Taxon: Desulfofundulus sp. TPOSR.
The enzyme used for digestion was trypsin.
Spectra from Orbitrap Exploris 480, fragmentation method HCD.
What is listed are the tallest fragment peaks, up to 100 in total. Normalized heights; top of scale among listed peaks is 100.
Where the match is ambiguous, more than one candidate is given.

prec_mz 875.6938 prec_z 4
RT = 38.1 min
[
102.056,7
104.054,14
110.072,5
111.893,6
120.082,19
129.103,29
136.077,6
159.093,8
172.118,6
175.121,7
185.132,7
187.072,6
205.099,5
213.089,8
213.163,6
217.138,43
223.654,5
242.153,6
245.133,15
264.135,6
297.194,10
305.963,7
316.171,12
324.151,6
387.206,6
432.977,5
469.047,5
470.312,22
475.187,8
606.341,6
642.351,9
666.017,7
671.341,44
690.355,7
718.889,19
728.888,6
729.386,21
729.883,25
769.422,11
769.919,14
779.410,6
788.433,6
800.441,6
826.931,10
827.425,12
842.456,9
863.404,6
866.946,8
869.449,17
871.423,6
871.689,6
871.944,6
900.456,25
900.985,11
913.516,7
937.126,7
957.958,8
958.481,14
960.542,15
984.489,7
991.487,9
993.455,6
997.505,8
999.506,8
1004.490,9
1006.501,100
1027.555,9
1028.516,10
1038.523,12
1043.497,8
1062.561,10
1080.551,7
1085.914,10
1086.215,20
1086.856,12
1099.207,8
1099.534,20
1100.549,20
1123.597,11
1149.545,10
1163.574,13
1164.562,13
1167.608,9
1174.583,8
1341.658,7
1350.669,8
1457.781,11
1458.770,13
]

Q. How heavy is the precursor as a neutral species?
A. Mass (neutral) 3498.746 Da, computed as (m/z − 1.00728) × 4.

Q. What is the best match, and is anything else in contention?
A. MIAAGEKVINFGAGEPDFDTPEHIKEAAMAAIR
Estimated probability: 0.99
Other candidates: none

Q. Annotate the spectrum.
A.
imm(E): 102.056
imm(M): 104.054
imm(H): 110.072
imm(F): 120.082
y1: 175.121
internal GE: 187.072
internal FG: 205.099
internal PD: 213.089
internal VI: 213.163
a2: 217.138
b2: 245.133
b3: 316.171
b4: 387.206
internal PDFD: 475.187
y18+++: 671.341
y13++: 718.889
y14++: 769.422
y14++ isotope: 769.919
b8: 800.441
y15++: 826.931
y15++ isotope: 827.425
p-NH3++++: 871.423
y16++: 900.456
b9: 913.516
y17++: 957.958
y9: 960.542
y18-H2O++: 997.505
y18++: 1006.501
b10: 1027.555
y29+++: 1038.523
y20++: 1099.534
y32+++: 1123.597
y22++: 1163.574
y25-H2O++: 1341.658
y25++: 1350.669

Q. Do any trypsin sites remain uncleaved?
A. Missed sites: 2, after K7 and K25.

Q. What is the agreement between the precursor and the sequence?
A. Error in ppm: +5.3 (calculated m/z 875.6892).